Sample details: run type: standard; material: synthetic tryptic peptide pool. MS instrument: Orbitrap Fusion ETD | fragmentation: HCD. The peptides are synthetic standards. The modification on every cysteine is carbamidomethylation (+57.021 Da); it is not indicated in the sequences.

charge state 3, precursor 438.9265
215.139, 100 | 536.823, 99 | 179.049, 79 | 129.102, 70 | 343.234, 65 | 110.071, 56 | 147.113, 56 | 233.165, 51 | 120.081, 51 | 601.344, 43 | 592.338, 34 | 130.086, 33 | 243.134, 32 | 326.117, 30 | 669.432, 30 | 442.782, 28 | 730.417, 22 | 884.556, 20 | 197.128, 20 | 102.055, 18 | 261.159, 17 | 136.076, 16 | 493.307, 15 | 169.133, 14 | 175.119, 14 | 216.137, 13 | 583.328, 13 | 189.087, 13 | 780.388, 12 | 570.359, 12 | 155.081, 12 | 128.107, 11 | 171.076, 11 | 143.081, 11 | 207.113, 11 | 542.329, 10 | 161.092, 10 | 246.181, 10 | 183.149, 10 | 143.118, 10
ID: LESTSKVNIPVK (0.99)
Modifications: none
Precursor error: +1.7 ppm
Share of listed intensity explained: 63%
Peptide ends: one end was not made by the enzyme
Matched peaks:
mz,ion
147.113,y1 +K
246.181,y2 +V
343.234,y3 +P
570.359,y5 +NI
669.432,y6 +V
884.556,y8 +SK
442.782,y8^2
493.307,y9^2 +T
536.823,y10^2 +S
601.344,y11^2 +E
243.134,b2 +LE
129.102,y1-18
130.086,y1-17
592.338,y11-18^2
215.139,a2
161.092,int ST-28
169.133,int PV-28
171.076,int ST-18
189.087,int ST
197.128,int PV
216.137,int SK
102.055,imm(E)